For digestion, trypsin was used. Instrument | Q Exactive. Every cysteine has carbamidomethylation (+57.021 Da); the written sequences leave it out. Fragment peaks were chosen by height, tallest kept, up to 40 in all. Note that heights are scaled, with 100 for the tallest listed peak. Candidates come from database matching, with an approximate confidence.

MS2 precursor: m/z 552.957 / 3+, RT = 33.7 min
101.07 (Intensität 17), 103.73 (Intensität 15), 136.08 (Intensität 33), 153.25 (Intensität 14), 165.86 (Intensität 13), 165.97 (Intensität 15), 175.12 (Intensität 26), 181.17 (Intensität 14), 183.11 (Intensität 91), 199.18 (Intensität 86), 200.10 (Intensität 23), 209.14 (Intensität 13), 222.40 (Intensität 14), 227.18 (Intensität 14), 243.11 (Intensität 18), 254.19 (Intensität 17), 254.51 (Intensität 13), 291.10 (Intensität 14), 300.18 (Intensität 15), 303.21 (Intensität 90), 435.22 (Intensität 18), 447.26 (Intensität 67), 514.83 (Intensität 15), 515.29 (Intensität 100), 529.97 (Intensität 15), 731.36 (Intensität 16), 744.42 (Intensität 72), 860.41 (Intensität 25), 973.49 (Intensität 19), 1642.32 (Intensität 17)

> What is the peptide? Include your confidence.
LLNQSQLETDPDKR
Match confidence: 0.99
Alternatives: none in contention

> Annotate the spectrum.
  175.12 y1
  303.21 y2
  515.29 y4
  731.36 y6
  860.41 y7
  973.49 y8
  227.18 b2
  199.18 a2
  243.11 internal NQ
  101.07 imm. Q